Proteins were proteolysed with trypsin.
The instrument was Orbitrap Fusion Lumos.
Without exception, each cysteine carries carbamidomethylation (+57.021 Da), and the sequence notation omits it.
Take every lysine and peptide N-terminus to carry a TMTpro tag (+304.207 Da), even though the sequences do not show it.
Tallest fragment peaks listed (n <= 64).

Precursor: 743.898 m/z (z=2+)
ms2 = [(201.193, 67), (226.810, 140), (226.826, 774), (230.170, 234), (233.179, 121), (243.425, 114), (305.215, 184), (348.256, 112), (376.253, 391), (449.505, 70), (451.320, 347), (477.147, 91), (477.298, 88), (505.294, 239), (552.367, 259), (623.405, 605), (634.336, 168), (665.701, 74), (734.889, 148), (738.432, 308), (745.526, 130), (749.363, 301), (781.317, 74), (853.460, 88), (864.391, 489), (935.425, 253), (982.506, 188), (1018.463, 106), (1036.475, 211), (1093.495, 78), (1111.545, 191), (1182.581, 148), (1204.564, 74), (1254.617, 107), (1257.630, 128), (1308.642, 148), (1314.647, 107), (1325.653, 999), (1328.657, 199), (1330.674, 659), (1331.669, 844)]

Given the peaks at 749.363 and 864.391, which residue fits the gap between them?
Peak-to-peak difference 115.028; matches aspartate (D), residue mass 115.027.

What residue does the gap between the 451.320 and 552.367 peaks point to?
The step is 101.047; threonine (T) has residue mass 101.048 and matches it.

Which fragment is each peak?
{"y1": 451.320, "y2": 552.367, "y3": 623.405, "y4": 738.432, "y5": 853.460, "y6": 982.506, "y7": 1111.545, "b1": 376.253, "b2": 505.294, "b3": 634.336, "b4": 749.363, "b5": 864.391, "b6": 935.425, "b7": 1036.475, "b7-H2O": 1018.463, "a1": 348.256, "a2": 477.298, "precursor-H2O(2+)": 734.889, "intact tag": 305.215}

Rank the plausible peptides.
1. AEEDDATK (confidence 99%)

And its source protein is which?
Fimbrial assembly protein (pilQ, Q6MPI6), residues 390 to 397.

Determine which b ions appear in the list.
b1, b2, b3, b4, b5, b6 and b7.

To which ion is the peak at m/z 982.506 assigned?
The ion at m/z 982.506 is y6, corresponding to the last 6 residues (EDDATK), charge 1+.

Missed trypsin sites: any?
No missed cleavages.